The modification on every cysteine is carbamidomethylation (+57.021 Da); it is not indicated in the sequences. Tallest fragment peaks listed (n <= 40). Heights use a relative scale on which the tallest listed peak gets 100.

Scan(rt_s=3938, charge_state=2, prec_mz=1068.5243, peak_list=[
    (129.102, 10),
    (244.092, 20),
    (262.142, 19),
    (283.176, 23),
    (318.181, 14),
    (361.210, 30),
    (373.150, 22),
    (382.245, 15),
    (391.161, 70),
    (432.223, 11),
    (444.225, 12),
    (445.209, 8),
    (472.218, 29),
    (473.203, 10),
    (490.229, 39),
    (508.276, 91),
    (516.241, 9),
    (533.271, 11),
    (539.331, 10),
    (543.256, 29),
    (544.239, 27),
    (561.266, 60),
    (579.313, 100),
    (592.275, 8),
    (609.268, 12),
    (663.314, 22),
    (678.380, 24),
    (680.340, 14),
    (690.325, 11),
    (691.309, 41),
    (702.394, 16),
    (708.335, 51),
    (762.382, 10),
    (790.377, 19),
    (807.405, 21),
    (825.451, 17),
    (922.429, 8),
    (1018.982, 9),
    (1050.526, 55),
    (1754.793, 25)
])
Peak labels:
* 539.331 = y5
* 702.394 = y6 +Y
* 1754.793 = y15
* 1018.982 = y18^2+ +PGK
* 382.245 = b4
* 543.256 = b10^2+
* 561.266 = y10-NH3^2+
Suggested sequence: VPGKPMCVESFSDYPPLGR, more likely than not, 75%
Measured neutral mass: 2135.034 Da

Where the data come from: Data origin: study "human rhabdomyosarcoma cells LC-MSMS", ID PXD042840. Taxon: Homo sapiens. Digestion: trypsin. Recorded with HCD fragmentation (instrument: Q Exactive HF).